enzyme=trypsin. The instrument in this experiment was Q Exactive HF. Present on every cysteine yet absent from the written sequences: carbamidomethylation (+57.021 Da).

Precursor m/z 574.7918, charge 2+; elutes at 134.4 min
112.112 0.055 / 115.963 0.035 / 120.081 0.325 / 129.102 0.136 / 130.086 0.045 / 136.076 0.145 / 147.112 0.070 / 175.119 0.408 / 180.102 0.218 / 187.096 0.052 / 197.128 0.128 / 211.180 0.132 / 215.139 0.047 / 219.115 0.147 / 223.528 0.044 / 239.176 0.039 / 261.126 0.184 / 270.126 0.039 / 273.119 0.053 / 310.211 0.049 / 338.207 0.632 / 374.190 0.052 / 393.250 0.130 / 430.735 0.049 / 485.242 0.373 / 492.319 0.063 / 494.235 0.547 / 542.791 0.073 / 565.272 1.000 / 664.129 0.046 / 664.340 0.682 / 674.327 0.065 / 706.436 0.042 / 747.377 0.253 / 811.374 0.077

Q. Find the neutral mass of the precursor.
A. 1147.569 Da, the result of (m/z minus 1.00728) times 2.

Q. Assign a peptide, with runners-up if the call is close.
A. (-17.03)-QILM(+15.99)VAGFDR, confident

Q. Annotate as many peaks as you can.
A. 565.27: y5; 664.34: y6; 338.21: b3; 494.24: y4; 175.12: y1; 485.24: b4; 120.08: immonium F; 747.38: y7-CH4SO; 261.13: internal LM(+15.99); 197.13: a2; 811.37: y7; 542.79: precursor-CH4SO++; 273.12: y2-NH3; 310.21: a3

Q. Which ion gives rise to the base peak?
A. At m/z 565.272: y5, corresponding to the last 5 residues (AGFDR), charge 1+.

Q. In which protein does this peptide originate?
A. Aspartate--tRNA(Asp/Asn) ligase (aspS, B9L9Y6, Nautilia profundicola), residues 201 to 210.